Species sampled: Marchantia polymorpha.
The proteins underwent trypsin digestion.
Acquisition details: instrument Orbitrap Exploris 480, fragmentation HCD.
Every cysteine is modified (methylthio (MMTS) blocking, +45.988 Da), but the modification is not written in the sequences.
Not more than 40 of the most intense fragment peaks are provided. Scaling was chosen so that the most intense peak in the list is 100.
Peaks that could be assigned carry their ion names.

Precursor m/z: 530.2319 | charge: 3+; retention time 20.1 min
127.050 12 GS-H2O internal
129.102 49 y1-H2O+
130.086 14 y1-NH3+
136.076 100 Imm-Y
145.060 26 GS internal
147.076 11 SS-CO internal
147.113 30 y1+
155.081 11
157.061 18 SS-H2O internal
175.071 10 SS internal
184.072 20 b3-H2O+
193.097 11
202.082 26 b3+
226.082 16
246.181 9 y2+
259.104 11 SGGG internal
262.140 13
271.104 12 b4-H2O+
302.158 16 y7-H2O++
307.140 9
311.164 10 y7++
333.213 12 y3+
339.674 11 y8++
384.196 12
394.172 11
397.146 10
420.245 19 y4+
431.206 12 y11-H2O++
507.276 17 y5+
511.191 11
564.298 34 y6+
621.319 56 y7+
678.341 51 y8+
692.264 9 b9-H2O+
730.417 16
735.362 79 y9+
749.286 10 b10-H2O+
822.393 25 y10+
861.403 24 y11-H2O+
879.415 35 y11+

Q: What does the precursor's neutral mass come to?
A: 1587.674 Da, the result of (m/z minus 1.00728) times 3.

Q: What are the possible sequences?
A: GGSSSGGGYGSGGGGSSSVK - secure

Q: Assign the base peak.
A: The peak at m/z 136.076 is Imm-Y: the immonium ion of tyrosine.

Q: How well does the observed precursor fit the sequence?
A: Error -1.4 ppm vs. calculated m/z 530.2326.

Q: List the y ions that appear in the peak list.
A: y1, y2, y3, y4, y5, y6, y7, y8, y9, y10 and y11.